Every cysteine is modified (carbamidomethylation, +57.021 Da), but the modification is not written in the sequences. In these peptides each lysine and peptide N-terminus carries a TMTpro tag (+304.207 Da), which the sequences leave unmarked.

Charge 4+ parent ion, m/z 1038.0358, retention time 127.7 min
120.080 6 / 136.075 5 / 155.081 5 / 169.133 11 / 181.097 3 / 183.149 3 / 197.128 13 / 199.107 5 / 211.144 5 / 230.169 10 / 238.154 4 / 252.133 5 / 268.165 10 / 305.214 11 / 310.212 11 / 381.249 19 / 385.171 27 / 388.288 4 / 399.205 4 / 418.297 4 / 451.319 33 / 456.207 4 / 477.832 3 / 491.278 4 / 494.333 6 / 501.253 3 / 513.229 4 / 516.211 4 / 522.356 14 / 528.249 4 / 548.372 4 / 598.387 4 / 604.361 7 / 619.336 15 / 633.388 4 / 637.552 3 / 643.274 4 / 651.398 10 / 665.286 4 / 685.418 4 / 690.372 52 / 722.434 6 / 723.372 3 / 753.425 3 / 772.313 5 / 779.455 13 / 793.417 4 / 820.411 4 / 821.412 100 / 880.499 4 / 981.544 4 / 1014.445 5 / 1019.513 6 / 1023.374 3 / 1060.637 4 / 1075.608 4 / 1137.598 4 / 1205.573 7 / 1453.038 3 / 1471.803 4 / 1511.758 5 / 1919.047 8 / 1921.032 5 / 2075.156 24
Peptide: NEAAMPTADAGSTLPVIAIPGIMEDELEQTGAEAK
Reliability: very likely, 90%
Other candidates: n/a
Theoretical neutral mass: 4148.1154 Da
Intensity explained: 72%
Protein match: A-kinase anchor protein 8 (Akap8, Q9DBR0)
Taxon: Mus musculus
Residues the ladder does not order: N1-A3, P6-T7, A8-D9, A10-L27, E28-Q29
Ion assignments:
155.081  internal PG
169.133  internal PV-CO
181.097  internal PT-H2O
183.149  internal LP-CO
197.128  internal PV
199.107  internal PT
211.144  internal LP
268.165  internal IPG
305.214  cleaved tag
310.212  internal LPV
381.249  internal PVIA
385.171  internal PTAD
399.205  internal PGIM
451.319  y1
456.207  internal PTADA
494.333  internal PVIAI
513.229  internal PTADAG
522.356  y2
528.249  internal PGIME
619.336  b3
633.388  y3-H2O
643.274  internal PGIMED
651.398  y3
690.372  b4
722.434  y4
779.455  y5
793.417  a5
821.412  b5
880.499  y6
1019.513  b7
1137.598  y8
1205.573  b9

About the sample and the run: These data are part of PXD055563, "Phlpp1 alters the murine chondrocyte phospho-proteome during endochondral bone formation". Sample source (organism): Mus musculus. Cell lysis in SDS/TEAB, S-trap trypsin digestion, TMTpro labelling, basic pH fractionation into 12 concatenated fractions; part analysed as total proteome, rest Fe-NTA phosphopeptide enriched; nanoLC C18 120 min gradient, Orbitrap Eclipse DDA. The sample: material: chondrocytes; extract: total protein (unenriched); fraction: 09. Cleavage enzyme: trypsin.